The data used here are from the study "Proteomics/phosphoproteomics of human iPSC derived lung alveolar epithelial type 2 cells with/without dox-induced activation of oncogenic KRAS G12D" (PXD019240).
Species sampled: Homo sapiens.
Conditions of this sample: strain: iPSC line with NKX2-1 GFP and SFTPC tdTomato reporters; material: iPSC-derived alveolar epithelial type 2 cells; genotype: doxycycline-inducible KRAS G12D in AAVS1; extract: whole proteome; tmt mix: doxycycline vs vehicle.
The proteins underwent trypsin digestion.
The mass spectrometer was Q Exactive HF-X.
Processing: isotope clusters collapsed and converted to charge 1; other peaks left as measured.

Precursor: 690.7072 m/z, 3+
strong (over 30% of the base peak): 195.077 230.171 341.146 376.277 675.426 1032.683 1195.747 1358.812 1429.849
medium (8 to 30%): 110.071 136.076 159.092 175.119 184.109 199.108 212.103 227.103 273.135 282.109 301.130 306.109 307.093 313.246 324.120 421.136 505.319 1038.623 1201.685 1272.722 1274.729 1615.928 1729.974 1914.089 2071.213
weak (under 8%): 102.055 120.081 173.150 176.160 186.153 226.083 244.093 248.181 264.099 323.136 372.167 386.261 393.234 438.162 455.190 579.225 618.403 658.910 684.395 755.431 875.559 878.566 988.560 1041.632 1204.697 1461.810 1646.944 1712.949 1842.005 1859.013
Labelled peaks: 376.28 y1+, 505.32 y2+, 618.40 y3+, 675.43 y4+, 1032.68 y5+, 1195.75 y6+, 1358.81 y7+, 1429.85 y8+, 1615.93 y9+, 1729.97 y10+, 1859.01 y11+, 212.10 b2+, 341.15 b3+, 455.19 b4+, 1712.95 y10-NH3+, 195.08 b2-NH3+, 323.14 b3-H2O+, 324.12 b3-NH3+, 438.16 b4-NH3+, 184.11 a2+, 199.11 internal-PE-CO, 226.08 internal-EN-H2O, 227.10 internal-PE, 244.09 internal-EN, 273.14 internal-NW-CO, 301.13 internal-NW, 372.17 internal-NWA, 684.40 internal-YYK(+229.16), 755.43 internal-AYYK(+229.16), 102.06 imm E, 136.08 imm Y, 159.09 imm W, 230.17 tag ion
Putative peptide: NPENWAYYK(+229.16)GLEK(+229.16)
Certainty: 99%
Precursor error: +0.5 ppm
Share of listed intensity explained: 75%
Backbone bonds with an ion: 11 of 12
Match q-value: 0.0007
Taxon: Homo sapiens